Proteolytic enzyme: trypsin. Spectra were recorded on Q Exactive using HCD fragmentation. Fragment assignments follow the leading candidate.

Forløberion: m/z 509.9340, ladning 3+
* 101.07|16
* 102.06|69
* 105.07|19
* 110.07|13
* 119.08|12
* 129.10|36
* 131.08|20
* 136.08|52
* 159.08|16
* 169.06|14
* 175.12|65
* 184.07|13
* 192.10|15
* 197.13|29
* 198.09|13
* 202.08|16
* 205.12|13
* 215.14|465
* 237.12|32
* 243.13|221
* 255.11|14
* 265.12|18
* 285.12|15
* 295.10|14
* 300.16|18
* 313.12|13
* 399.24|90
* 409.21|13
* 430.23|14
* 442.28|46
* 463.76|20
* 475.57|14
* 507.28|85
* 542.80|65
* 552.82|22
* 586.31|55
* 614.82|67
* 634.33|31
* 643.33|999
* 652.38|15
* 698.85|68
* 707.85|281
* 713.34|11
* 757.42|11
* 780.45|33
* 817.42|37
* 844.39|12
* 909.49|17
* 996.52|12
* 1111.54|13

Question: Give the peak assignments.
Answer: y14++ at 643.33 | a2 at 215.14 | y15++ at 707.85 | b2 at 243.13 | y8++ at 399.24 | y10++ at 507.28 | Imm-E at 102.06 | y15-H2O++ at 698.85 | y13++ at 614.82 | y1 at 175.12 | y11++ at 542.80 | y12++ at 586.31 | y4 at 442.28 | y8-NH3 at 780.45 | y14-H2O++ at 634.33 | int. PV at 197.13 | y9++ at 463.76 | int. SA-CO at 131.08 | b3 at 300.16 | y9-NH3 at 909.49 | int. SA at 159.08 | int. GGS at 202.08 | y6-NH3 at 652.38 | int. GGS-H2O at 184.07 | y10-NH3 at 996.52

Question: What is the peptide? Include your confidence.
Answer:
1. LEGGSASEGAARPVAR (prob. 99%)

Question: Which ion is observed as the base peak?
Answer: That peak, m/z 643.33, is y14++: the last 14 residues (GGSASEGAARPVAR), charge 2+.

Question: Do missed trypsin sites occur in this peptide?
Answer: No missed cleavages.

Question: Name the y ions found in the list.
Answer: y1, y4, y8, y9, y10, y11, y12, y13, y14 and y15.

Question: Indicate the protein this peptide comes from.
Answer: Macrophage colony-stimulating factor 1 (Csf1, P07141), residues 452 to 467.